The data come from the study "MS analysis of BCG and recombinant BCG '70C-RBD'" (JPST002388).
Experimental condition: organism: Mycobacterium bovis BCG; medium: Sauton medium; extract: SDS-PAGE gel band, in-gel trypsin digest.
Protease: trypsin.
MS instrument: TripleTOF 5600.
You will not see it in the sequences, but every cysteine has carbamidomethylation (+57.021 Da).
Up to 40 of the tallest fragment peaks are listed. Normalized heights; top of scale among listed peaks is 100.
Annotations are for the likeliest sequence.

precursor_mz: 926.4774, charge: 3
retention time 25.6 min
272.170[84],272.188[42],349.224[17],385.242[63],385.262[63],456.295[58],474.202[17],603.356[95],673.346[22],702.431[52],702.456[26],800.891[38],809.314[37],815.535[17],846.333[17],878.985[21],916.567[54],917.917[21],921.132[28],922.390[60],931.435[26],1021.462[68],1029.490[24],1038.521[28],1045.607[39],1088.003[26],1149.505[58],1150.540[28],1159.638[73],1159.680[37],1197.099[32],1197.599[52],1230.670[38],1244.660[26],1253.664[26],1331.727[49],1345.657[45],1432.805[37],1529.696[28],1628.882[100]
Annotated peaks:
272.170 y2 +PR
385.262 y3 +L
456.295 y4 +A
603.356 y5 +F
702.431 y6 +V
815.535 y7 +L
916.567 y8 +T
1045.607 y9 +E
1159.638 y10 +N
1230.670 y11 +A
1331.727 y12 +T
1432.805 y13 +T
1628.882 y15 +PV
878.985 y16²⁺ +Q
474.202 b4
809.314 b7 +GYD
922.390 b8 +I
1021.462 b9 +V
1149.505 b10 +Q
1345.657 b12 +PV
1529.696 b14-H2O
Suggested sequence: LAECGYDIVQPVTTANETLVFALPR
Reliability: secure
Modifications: only the fixed ones | Mass error: -0.1 ppm | Measured neutral mass: 2776.410 Da | Order not shown by the fragments: L1-C4, G5-D7, P11-V12, P24-R25